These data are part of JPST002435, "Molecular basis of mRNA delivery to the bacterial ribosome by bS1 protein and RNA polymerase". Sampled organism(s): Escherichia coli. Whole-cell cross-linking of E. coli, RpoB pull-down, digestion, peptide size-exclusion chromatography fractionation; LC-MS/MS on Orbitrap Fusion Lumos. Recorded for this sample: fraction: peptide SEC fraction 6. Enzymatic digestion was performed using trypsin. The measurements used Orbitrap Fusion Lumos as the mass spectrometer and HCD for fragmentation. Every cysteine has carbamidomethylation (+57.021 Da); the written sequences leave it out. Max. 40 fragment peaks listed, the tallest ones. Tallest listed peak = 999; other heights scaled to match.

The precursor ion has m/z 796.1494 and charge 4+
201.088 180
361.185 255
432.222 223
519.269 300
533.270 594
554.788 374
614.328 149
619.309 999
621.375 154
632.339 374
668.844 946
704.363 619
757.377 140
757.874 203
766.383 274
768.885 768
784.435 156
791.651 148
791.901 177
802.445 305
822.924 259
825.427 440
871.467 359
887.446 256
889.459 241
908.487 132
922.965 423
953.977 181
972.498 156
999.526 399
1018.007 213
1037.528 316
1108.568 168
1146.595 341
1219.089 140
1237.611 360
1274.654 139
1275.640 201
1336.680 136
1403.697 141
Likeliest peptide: KHEIISEAEAEVAEIQEQFQ(-17.03)SGLVTAGER (low, 60%); else KHEIISEAEAEVAEIQEQ(-17.03)FQSGLVTAGER (very low, 10%)
Too few site-determining ions to place the modification firmly.
Precursor neutral mass: 3180.568 Da
Explained peaks (first sequence):
* 361.19 = y3 +GER
* 432.22 = y4 +A
* 533.27 = y5 +T
* 632.34 = y6 +V
* 802.45 = y8 +GL
* 1275.64 = y12
* 621.38 = b5
* 908.49 = b8 +SEA
* 1037.53 = b9 +E
* 519.27 = b9++
* 1108.57 = b10 +A
* 554.79 = b10++
* 1237.61 = b11 +E
* 619.31 = b11++
* 1336.68 = b12 +V
* 668.84 = b12++
* 704.36 = b13++ +A
* 768.89 = b14++ +E
* 825.43 = b15++ +I
* 953.98 = b17++ +QE
* 1018.01 = b18++ +Q
* 1219.09 = b22++
* 614.33 = y6-H2O
* 784.44 = y8-H2O
* 871.47 = y9-H2O
* 757.87 = y14-H2O++
* 791.65 = precursor-H2O++++
* 791.90 = precursor-NH3++++
* 201.09 = internal EA